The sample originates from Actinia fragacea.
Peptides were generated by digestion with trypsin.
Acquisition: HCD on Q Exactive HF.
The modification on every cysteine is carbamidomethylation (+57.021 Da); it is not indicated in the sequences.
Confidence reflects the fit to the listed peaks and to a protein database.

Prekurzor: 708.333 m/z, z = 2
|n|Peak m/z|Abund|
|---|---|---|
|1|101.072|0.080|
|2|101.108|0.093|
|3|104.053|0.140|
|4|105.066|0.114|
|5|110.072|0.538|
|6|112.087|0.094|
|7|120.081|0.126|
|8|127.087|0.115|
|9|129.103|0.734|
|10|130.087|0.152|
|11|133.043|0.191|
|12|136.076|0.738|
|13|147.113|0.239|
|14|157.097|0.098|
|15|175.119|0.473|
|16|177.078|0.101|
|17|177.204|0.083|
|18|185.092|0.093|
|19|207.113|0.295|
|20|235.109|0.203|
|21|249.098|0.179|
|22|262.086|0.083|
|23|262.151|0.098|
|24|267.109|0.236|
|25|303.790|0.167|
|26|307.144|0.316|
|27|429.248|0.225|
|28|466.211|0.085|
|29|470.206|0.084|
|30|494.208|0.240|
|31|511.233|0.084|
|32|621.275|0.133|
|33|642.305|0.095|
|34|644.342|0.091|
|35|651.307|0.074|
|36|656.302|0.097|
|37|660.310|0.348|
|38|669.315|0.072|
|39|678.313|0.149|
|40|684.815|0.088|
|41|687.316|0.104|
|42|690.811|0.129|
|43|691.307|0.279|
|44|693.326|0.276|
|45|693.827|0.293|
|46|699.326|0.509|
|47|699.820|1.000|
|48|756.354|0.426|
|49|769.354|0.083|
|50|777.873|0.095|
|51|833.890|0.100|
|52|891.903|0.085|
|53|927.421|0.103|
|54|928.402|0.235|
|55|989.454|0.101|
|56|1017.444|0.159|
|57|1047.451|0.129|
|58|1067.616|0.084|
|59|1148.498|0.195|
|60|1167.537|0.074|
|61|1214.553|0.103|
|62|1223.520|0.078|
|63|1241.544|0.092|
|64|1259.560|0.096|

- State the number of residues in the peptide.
  It has 12 residues.

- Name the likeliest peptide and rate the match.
  SPFRGDNGWHSR (confidence 0.99)

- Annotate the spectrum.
  110.07: imm H; 112.09: imm R-NH3; 120.08: imm F; 157.10: a2; 175.12: y1; 185.09: b2; 262.15: y2; 621.28: b11²⁺; 642.31: y5; 656.30: y11-NH3²⁺; 660.31: b6; 687.32: int(PFRGDN); 699.33: p-H2O²⁺; 699.82: p-NH3²⁺; 756.35: y6; 928.40: y8; 1214.55: y10-NH3; 1241.54: b11

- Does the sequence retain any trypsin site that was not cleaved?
  It contains 1, located after R4.

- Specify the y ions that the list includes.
  y1, y2, y5, y6 and y8.

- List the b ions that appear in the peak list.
  b2, b6 and b11.